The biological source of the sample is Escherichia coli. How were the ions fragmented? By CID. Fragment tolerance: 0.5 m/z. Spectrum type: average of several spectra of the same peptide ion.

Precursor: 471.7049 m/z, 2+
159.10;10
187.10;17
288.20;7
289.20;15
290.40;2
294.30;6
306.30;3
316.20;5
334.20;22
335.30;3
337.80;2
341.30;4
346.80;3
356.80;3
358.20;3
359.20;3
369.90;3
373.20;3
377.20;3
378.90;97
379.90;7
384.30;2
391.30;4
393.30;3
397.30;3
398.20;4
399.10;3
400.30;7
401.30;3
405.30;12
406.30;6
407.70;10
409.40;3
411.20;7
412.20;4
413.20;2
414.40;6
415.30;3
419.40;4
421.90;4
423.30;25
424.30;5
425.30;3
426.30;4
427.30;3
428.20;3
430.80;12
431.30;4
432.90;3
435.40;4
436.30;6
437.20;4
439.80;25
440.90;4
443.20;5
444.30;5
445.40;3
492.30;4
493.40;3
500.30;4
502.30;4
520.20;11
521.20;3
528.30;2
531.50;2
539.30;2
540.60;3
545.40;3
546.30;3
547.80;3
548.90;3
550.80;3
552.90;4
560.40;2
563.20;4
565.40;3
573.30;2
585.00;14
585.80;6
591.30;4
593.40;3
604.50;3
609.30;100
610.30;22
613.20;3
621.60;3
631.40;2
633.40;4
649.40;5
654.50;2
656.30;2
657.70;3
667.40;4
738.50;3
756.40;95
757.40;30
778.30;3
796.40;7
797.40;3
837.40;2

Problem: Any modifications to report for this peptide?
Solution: Yep: oxidation on M6.

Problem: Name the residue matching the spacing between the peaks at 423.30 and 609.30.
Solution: With a residue mass of 186.08, tryptophan (W) matches the gap of 186.00.

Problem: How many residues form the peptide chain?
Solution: 7 residues.

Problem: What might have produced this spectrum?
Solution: DAFWEM[Oxidation]K
Certainty: 99%
Could also be: none close

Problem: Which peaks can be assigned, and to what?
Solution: y4 609.30, y5 2+ 378.90, y5 756.40, y5 iso1 757.40, y3 423.30, b3 334.20, y4 iso1 610.30, b2 187.10, y3-H2O or y6-H2O 2+ 405.30, b4 520.20, b6 796.40, y2 294.30, b3-H2O 316.20, b5 649.40, y3 iso1 424.30, y4-H2O 591.30, b4-H2O 502.30, b6-H2O 778.30, b4 iso1 521.20, b6 iso1 797.40

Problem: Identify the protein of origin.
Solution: Cytochrome bo(3) ubiquinol oxidase subunit 1 (cyoB, P0ABI8), residues 562 to 568.

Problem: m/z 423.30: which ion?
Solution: You are looking at y3 at m/z 423.30, which corresponds to the last 3 residues (EMK), charge 1+.

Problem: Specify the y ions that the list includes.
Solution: y2, y3, y4 and y5.

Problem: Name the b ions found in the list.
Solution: b2, b3, b4, b5 and b6.